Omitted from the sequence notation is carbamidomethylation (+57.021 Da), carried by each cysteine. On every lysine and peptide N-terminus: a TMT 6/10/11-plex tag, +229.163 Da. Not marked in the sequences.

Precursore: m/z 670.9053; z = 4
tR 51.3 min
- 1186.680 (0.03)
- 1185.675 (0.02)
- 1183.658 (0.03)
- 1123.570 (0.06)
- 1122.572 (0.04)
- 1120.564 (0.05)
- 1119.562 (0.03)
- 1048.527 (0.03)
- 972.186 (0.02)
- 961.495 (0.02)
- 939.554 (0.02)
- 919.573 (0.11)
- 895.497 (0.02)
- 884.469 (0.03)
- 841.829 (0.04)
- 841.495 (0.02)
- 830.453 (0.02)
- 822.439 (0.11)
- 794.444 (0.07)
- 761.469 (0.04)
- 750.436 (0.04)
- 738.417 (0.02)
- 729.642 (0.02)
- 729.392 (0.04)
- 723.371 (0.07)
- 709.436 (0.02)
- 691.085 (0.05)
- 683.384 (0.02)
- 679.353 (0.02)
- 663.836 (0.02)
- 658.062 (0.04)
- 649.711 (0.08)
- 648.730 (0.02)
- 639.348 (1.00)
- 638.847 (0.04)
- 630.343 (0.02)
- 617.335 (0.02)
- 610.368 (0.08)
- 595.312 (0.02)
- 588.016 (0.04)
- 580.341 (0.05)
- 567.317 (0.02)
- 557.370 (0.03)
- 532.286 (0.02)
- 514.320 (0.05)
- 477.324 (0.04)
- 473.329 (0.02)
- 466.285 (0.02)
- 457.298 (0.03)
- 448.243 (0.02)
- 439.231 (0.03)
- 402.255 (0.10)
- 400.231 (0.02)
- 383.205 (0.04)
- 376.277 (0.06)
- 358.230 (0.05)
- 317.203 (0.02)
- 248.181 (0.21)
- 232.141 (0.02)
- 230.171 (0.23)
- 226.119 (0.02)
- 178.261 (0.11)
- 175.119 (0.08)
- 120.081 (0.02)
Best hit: TKDQLDSTGKPLVPLPQR
How sure: probable
Alternative assignments: -
Mods: only the fixed ones | Chemical formula: C111[13C]12H209N28[15N]3O34 | Precursor mass error: +1.1 ppm | Matched intensity: 24% | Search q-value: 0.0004 | Precursor neutral mass: 2679.592 Da
What each peak is:
- 1186.680 (0.03) <?>
- 1185.675 (0.02) <?>
- 1183.658 (0.03) <?>
- 1123.570 (0.06) <?>
- 1122.572 (0.04) <?>
- 1120.564 (0.05) <?>
- 1119.562 (0.03) <?>
- 1048.527 (0.03) <?>
- 972.186 (0.02) <?>
- 961.495 (0.02) <?>
- 939.554 (0.02) <y15++>
- 919.573 (0.11) <y8>
- 895.497 (0.02) <?>
- 884.469 (0.03) <?>
- 841.829 (0.04) <?>
- 841.495 (0.02) <?>
- 830.453 (0.02) <?>
- 822.439 (0.11) <?>
- 794.444 (0.07) <?>
- 761.469 (0.04) <y12++>
- 750.436 (0.04) <?>
- 738.417 (0.02) <?>
- 729.642 (0.02) <?>
- 729.392 (0.04) <?>
- 723.371 (0.07) <?>
- 709.436 (0.02) <y6>
- 691.085 (0.05) <b13+++>
- 683.384 (0.02) <?>
- 679.353 (0.02) <?>
- 663.836 (0.02) <?>
- 658.062 (0.04) <b12+++>
- 649.711 (0.08) <?>
- 648.730 (0.02) <?>
- 639.348 (1.00) <?>
- 638.847 (0.04) <?>
- 630.343 (0.02) <?>
- 617.335 (0.02) <?>
- 610.368 (0.08) <y5>
- 595.312 (0.02) <?>
- 588.016 (0.04) <b10+++>
- 580.341 (0.05) <b6++>
- 567.317 (0.02) <?>
- 557.370 (0.03) <?>
- 532.286 (0.02) <?>
- 514.320 (0.05) <?>
- 477.324 (0.04) <?>
- 473.329 (0.02) <?>
- 466.285 (0.02) <b4++>
- 457.298 (0.03) <?>
- 448.243 (0.02) <?>
- 439.231 (0.03) <?>
- 402.255 (0.10) <b3++>
- 400.231 (0.02) <y3>
- 383.205 (0.04) <y3-NH3>
- 376.277 (0.06) <?>
- 358.230 (0.05) <?>
- 317.203 (0.02) <?>
- 248.181 (0.21) <?>
- 232.141 (0.02) <?>
- 230.171 (0.23) <tag ion>
- 226.119 (0.02) <?>
- 178.261 (0.11) <?>
- 175.119 (0.08) <y1>
- 120.081 (0.02) <?>

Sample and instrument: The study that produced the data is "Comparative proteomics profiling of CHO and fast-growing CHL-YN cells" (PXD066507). Source organism: Cricetulus griseus. Sample conditions: tmt channels: CHO-K1-IgG cells, CHL-YN-IgG cells, lung tissue (triplicates); fraction: 24. Digestion was done with trypsin. Fragmentation by HCD; spectra measured on Orbitrap Fusion Lumos.